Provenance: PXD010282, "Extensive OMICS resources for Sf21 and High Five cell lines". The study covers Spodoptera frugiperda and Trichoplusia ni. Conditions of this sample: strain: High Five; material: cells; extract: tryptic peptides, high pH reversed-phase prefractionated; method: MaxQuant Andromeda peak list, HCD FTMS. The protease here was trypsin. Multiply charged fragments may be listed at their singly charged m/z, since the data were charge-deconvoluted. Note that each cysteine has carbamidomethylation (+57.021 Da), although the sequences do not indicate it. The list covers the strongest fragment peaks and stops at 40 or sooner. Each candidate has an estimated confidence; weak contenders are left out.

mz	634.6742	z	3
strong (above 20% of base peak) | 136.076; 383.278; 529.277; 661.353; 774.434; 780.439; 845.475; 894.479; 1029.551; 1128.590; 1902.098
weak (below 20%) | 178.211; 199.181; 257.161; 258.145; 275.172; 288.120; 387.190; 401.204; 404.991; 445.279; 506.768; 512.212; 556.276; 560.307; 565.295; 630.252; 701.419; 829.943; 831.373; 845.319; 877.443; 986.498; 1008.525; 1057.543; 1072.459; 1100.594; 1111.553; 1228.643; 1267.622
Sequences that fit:
* LLRPGNENYAITDAVQK, probability 0.99
Backbone bonds with an ion: 9 of 16
Protein's organism: Trichoplusia ni
Annotation: 894.479: b8, 661.353: y6, 774.434: y7, 845.475: y8, 1128.590: b10, 136.076: Y immonium, 529.277: b9++, 1029.551: a9, 383.278: b3, 780.439: b7, 445.279: y4, 275.172: y2, 1111.553: b10-NH3, 258.145: y2-NH3, 560.307: y5, 257.161: y2-H2O, 387.190: internal TDAV, 1057.543: b9, 401.204: internal AITD, 288.120: internal TDA, 1100.594: a10, 1008.525: y9, 199.181: a2, 512.212: internal PGNEN, 556.276: b10-NH3++